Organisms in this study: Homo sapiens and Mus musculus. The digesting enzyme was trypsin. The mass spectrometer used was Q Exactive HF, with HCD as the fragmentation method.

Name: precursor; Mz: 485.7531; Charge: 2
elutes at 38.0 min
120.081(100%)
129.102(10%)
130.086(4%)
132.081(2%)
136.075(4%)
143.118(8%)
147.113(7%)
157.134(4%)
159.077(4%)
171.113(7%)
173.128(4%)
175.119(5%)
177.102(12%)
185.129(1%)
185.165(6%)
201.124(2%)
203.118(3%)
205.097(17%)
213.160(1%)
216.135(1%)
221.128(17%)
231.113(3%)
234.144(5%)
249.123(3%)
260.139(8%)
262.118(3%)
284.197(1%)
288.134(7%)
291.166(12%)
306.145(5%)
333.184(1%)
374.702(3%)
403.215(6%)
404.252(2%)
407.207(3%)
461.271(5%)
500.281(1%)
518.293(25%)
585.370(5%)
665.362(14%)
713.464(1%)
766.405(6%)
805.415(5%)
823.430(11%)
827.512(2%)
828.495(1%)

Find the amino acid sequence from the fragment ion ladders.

The precursor ion (m/z 485.7531, charge 2+) has a neutral mass of 969.492 Da.

We read the y series from the C-terminus, starting from water plus a proton (19.018):
y1 147.113: +128.095 = K
y2 234.144: +87.031 = S
y3 291.166: +57.022 = G
y4 404.252: +113.086 = L/I
y5 461.271: +57.019 = G
y6 518.293: +57.022 = G
y7 665.362: +147.069 = F
y8 766.405: +101.043 = T
y9 823.430: +57.025 = G
Spacing between the final y ion and MH+: 147.07 = F

b ions in order from the N-terminus, measured from a proton (1.007):
b2 205.097: +204.090 = possibly F + G (order not shown)
b3 306.145: +101.048 = T

So the match is FGTFGGLGSK, and its mass works out to 969.492 Da. The steps do not tell L from I, so the letters chosen there are not shown by the ladders.

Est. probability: 99%
Ions assigned: 120.081 -> immonium F, 129.102 -> y1-H2O, 130.086 -> y1-NH3, 143.118 -> int. GL-CO, 147.113 -> y1, 159.077 -> int. GT, 171.113 -> int. GL, 177.102 -> a2, 205.097 -> b2, 216.135 -> y2-H2O, 221.128 -> int. TF-CO, 231.113 -> int. TF-H2O, 234.144 -> y2, 249.123 -> int. TF, 262.118 -> int. FGG, 288.134 -> b3-H2O, 291.166 -> y3, 306.145 -> b3, 333.184 -> y7²⁺, 374.702 -> y8-H2O²⁺, 403.215 -> y9-H2O²⁺, 404.252 -> y4, 461.271 -> y5, 500.281 -> y6-H2O, 518.293 -> y6, 665.362 -> y7, 766.405 -> y8, 805.415 -> y9-H2O, 823.430 -> y9